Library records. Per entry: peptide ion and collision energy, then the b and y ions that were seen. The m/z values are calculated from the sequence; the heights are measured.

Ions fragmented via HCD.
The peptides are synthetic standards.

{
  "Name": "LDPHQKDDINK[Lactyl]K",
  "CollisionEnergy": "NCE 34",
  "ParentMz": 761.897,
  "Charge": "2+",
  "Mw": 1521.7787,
  "mz_array": [147.113, 229.118, 347.229, 591.289, 689.383, 834.410, 1062.521, 1176.564, 1376.680],
  "intensity_array": [589, 121, 1000, 127, 445, 98, 129, 475, 75],
  "assignment": ["y1", "b2", "y2", "b5", "y5", "b7", "b9", "b10", "b11"]
}

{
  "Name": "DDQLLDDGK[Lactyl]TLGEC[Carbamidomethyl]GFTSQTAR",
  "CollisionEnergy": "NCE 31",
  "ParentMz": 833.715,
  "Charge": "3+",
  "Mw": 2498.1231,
  "mz_array": [175.119, 231.061, 238.135, 347.204, 359.120, 434.220, 472.204, 475.262, 562.294, 585.288, 607.267, 663.342, 663.809, 672.320, 700.315, 736.841, 810.410, 867.432, 872.363, 1135.042, 1163.013, 1173.527, 1192.555, 1213.527],
  "intensity_array": [709, 263, 39, 216, 1000, 112, 184, 130, 446, 242, 63, 397, 87, 290, 79, 39, 179, 356, 34, 18, 32, 87, 89, 115],
  "assignment": ["y1", "b2", "y4^2+", "y3", "b3", "y8^2+", "b4", "y4", "y5", "b5", "y11^2+", "y6", "y12^2+", "b12^2+", "b6", "b13^2+", "y7", "y8", "b8", "y20^2+", "b21^2+", "b10", "y21^2+", "y11"]
}

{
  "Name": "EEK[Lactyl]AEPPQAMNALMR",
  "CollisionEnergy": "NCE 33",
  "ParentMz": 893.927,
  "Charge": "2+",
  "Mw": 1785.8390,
  "mz_array": [175.119, 259.092, 306.159, 419.243, 459.209, 490.281, 516.260, 530.246, 564.786, 604.324, 659.288, 735.364, 806.401, 934.460, 1031.512, 1128.565, 1257.608, 1328.645],
  "intensity_array": [87, 14, 21, 16, 129, 18, 83, 40, 267, 31, 10, 44, 76, 26, 133, 1000, 133, 113],
  "assignment": ["y1", "b2", "y2", "y3", "b3", "y4", "y9^2+", "b4", "y10^2+", "y5", "b5", "y6", "y7", "y8", "y9", "y10", "y11", "y12"]
}

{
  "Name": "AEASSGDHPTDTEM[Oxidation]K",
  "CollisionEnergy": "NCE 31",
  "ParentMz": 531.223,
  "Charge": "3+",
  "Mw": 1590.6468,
  "mz_array": [147.113, 201.087, 212.099, 272.124, 294.148, 320.136, 359.156, 423.191, 477.202, 487.716, 524.238, 545.229, 573.740, 617.256, 639.265, 660.772, 696.291, 740.313, 755.295, 760.812, 837.366, 974.425, 1146.473, 1233.505],
  "intensity_array": [121, 1000, 3, 136, 188, 2, 12, 11, 8, 113, 93, 28, 132, 170, 24, 278, 534, 62, 4, 42, 306, 21, 2, 1],
  "assignment": ["y1", "b2", "y3^2+", "b3", "y2", "y5^2+", "b4", "y3", "b10^2+", "y8^2+", "y4", "y9^2+", "y10^2+", "y11^2+", "y5", "y12^2+", "y13^2+", "y6", "b8", "y14^2+", "y7", "y8", "y10", "y11"]
}

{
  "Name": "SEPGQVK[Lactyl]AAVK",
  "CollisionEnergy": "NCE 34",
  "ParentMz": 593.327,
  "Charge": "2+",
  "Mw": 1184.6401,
  "mz_array": [147.113, 217.082, 246.181, 317.218, 388.255, 408.253, 436.764, 485.290, 588.372, 687.440, 815.499, 872.520, 969.573],
  "intensity_array": [163, 146, 71, 58, 95, 13, 5, 1000, 190, 186, 115, 407, 411],
  "assignment": ["y1", "b2", "y2", "y3", "y4", "y7^2+", "y8^2+", "y9^2+", "y5", "y6", "y7", "y8", "y9"]
}

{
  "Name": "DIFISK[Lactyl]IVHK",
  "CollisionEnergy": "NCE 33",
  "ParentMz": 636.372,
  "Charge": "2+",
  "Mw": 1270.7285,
  "mz_array": [147.113, 229.118, 284.172, 376.187, 383.240, 392.240, 448.782, 489.271, 496.324, 522.316, 696.440, 783.472, 896.556, 1043.625],
  "intensity_array": [343, 1000, 547, 423, 286, 46, 55, 50, 136, 80, 123, 773, 336, 135],
  "assignment": ["y1", "b2", "y2", "b3", "y3", "y6^2+", "y7^2+", "b4", "y4", "y8^2+", "y5", "y6", "y7", "y8"]
}

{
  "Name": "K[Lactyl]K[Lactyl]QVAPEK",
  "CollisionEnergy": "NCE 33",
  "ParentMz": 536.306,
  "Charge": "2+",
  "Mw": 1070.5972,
  "mz_array": [147.113, 276.155, 314.687, 350.205, 373.208, 401.239, 436.248, 444.245, 529.298, 543.314, 628.366, 671.372, 699.404, 871.488, 925.499],
  "intensity_array": [251, 93, 11, 14, 1000, 432, 19, 388, 330, 141, 221, 385, 195, 239, 18],
  "assignment": ["y1", "y2", "b4^2+", "b5^2+", "y3", "b2", "y7^2+", "y4", "b3", "y5", "b4", "y6", "b5", "y7", "b7"]
}

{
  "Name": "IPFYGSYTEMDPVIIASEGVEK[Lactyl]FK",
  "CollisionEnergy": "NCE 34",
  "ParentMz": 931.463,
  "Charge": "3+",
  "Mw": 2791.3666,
  "mz_array": [147.113, 211.144, 294.181, 494.297, 623.340, 779.430, 908.472, 929.440, 995.504, 1058.483, 1066.542, 1179.626, 1291.622, 1292.710, 1304.550, 1500.672],
  "intensity_array": [372, 184, 254, 427, 335, 536, 146, 165, 761, 407, 611, 419, 141, 169, 1000, 360],
  "assignment": ["y1", "b2", "y2", "y3", "y4", "y6", "y7", "b8", "y8", "b9", "y9", "y10", "y22^2+", "y11", "b11", "b13"]
}

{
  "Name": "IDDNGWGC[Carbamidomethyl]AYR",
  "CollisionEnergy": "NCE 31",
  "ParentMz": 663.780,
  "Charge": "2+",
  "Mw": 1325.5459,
  "mz_array": [175.119, 229.118, 338.182, 344.145, 409.219, 569.250, 626.271, 758.310, 812.351, 869.372, 983.415, 1098.442, 1213.469],
  "intensity_array": [642, 791, 133, 223, 281, 244, 1000, 11, 454, 457, 194, 492, 515],
  "assignment": ["y1", "b2", "y2", "b3", "y3", "y4", "y5", "b7", "y6", "y7", "y8", "y9", "y10"]
}

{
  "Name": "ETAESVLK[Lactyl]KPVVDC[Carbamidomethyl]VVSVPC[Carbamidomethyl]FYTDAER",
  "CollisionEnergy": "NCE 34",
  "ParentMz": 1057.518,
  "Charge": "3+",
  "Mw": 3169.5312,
  "mz_array": [175.119, 231.098, 302.135, 304.162, 375.199, 431.177, 518.209, 591.273, 617.278, 754.337, 901.405, 930.478, 1254.694, 1353.762, 1468.789],
  "intensity_array": [1000, 236, 145, 80, 766, 146, 105, 123, 283, 282, 493, 315, 223, 174, 200],
  "assignment": ["y1", "b2", "b3", "y2", "y3", "b4", "b5", "y5", "b6", "y6", "y7", "b8", "b11", "b12", "b13"]
}

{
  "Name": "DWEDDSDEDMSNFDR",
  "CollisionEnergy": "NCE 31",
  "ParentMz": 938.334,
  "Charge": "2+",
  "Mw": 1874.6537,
  "mz_array": [175.119, 290.146, 302.114, 431.156, 437.214, 546.183, 551.257, 638.289, 661.210, 723.260, 748.242, 769.330, 884.357, 992.312, 1013.399, 1128.426, 1215.458, 1330.485, 1445.512, 1574.555],
  "intensity_array": [1000, 133, 586, 99, 111, 20, 137, 419, 18, 14, 22, 275, 187, 21, 186, 62, 170, 102, 51, 33],
  "assignment": ["y1", "y2", "b2", "b3", "y3", "b4", "y4", "y5", "b5", "y12^2+", "b6", "y6", "y7", "b8", "y8", "y9", "y10", "y11", "y12", "y13"]
}